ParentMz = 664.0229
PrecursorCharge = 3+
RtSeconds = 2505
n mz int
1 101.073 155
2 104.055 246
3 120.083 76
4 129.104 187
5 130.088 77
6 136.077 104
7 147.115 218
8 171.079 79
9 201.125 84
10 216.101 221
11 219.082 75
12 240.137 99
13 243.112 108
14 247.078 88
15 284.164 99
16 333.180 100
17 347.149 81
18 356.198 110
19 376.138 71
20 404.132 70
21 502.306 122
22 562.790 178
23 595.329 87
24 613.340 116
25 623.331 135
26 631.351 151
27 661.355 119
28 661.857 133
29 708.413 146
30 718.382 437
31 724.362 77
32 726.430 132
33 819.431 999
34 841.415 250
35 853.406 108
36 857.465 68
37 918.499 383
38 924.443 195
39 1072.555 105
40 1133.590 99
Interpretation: EKNQLIMSQVTSENQIK
Assignment confidence: firm, 99%
Modifications: none
Formula: C83H144N24O30S
Share of listed intensity explained: 69%
Bonds covered: 9 of 16
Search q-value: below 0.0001
Annotation:
mz,ion
101.07,Q immonium
104.06,M immonium
129.10,y1-H2O
130.09,y1-NH3
147.12,y1
201.13,internal VT
216.10,internal SQ
219.08,internal MS
240.14,b2-H2O
243.11,internal NQ
356.20,internal NQL
502.31,y4
595.33,b5-H2O
613.34,b5
631.35,y5
708.41,b6-H2O
718.38,y6
726.43,b6
819.43,y7
857.47,b7
918.50,y8
1072.56,b9
1133.59,y10

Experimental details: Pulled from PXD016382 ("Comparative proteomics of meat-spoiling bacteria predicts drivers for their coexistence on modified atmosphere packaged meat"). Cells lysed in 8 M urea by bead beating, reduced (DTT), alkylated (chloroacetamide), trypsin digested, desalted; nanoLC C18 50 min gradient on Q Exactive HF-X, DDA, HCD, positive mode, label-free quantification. Sample conditions: material: bacterial cells; medium: meat simulation medium; time: exponential growth phase. Cleaved with trypsin. Recorded with HCD fragmentation (instrument: Q Exactive HF-X).